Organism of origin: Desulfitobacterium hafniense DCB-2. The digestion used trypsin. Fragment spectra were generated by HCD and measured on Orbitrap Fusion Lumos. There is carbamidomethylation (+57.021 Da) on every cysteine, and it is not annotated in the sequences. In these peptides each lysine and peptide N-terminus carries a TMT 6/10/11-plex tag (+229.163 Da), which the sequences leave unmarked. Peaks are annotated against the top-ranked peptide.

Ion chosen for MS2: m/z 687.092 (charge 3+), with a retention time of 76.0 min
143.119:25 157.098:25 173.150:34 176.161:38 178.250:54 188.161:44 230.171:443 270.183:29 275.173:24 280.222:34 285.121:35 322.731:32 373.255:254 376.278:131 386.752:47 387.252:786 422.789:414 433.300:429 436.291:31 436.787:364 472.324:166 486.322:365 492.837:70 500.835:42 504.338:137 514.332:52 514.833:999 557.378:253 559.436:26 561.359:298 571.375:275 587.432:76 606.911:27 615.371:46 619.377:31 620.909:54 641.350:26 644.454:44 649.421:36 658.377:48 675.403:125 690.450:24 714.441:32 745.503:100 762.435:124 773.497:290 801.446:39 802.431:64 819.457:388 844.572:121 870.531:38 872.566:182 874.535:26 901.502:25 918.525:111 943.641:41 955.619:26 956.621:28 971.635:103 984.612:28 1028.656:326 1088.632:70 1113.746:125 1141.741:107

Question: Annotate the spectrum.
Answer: 376.278 y1 +K | 433.300 y2 +G | 504.338 y3 +A | 561.359 y4 +G | 675.403 y5 +N | 762.435 y6 +S | 819.457 y7 +G | 918.525 y8 +V | 1088.632 y10 +GL | 587.432 b1 +K | 644.454 b2 +G | 322.731 b2++ | 773.497 b3 +E | 387.252 b3++ | 872.566 b4 +V | 436.787 b4++ | 971.635 b5 +V | 486.322 b5++ | 1028.656 b6 +G | 514.833 b6++ | 1141.741 b7 +L | 571.375 b7++ | 620.909 b8++ +V | 649.421 b9++ +G | 658.377 y5-NH3 | 801.446 y7-H2O | 802.431 y7-NH3 | 901.502 y8-NH3 | 559.436 a1 | 745.503 a3 | 844.572 a4 | 943.641 a5 | 1113.746 a7 | 157.098 int. VG | 270.183 int. VGL | 230.171 intact tag

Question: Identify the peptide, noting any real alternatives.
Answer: KGEVVGLVGSNGAGK
Est. probability: 99%